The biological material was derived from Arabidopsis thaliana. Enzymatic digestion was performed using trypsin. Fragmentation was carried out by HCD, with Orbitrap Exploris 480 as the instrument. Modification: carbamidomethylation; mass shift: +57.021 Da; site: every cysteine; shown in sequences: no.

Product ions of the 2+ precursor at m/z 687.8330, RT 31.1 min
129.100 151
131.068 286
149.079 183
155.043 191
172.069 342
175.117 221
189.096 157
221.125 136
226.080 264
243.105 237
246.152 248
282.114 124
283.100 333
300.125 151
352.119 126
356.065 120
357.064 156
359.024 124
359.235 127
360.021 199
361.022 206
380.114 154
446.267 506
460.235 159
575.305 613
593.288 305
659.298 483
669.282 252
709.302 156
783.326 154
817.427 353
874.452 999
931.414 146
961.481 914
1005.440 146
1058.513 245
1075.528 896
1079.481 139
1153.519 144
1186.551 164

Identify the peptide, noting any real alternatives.
- GNQNSGEIESLAR, 0.99

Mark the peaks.
874.45 y8, 961.48 y9, 1075.53 y10, 575.31 y5, 446.27 y4, 817.43 y7, 172.07 b2, 283.10 b3-NH3, 593.29 y11-H2O^2, 246.15 y2, 243.11 int. NQ, 175.12 y1, 155.04 b2-NH3, 1186.55 y11-NH3, 783.33 b8-NH3, 300.13 b3, 359.24 y3, 282.11 b3-H2O

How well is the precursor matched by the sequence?
Calculated m/z: 687.8340; error: -1.5 ppm.

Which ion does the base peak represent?
At m/z 874.452: y8, corresponding to the last 8 residues (GEIESLAR), charge 1+.